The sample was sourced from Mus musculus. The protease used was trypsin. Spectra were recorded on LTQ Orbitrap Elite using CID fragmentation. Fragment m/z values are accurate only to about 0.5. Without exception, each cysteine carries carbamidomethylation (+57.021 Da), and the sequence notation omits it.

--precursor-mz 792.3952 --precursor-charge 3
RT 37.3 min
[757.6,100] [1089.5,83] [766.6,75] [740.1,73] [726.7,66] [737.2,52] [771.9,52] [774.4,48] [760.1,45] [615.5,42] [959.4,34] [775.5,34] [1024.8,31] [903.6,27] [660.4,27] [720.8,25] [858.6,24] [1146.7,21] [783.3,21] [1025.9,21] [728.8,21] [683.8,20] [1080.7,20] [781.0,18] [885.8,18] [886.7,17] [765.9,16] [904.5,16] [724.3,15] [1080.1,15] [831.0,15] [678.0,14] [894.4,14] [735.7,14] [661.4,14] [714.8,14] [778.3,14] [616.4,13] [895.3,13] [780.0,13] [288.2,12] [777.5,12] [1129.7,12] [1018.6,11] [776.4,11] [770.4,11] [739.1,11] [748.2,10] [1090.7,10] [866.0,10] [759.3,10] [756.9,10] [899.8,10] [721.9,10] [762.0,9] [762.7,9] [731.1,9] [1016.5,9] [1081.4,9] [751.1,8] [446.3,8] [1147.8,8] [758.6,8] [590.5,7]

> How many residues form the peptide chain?
20 amino acid residues.

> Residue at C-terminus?
R (arginine).

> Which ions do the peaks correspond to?
- y2 +LR, 288.2
- y4 +TG, 446.3
- y6 +TI, 660.4
- y8 +QD, 903.6
- y9 +D, 1018.6
- y10 +Q, 1146.7
- y13^2 +RND, 766.6
- y15^2 +QK, 894.4
- y16^2 +E, 959.4
- y17^2 +M, 1024.8
- y18^2 +E, 1089.5
- y18^3, 726.7
- b10^2, 615.5
- b12^2 +QD, 737.2
- b14^2 +QD, 858.6
- y6 M+1, 661.4
- y8 M+1, 904.5
- y10 M+1, 1147.8

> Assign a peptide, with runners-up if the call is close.
VVEMEQKRNDQDQDTITGLR
Est. probability: 99%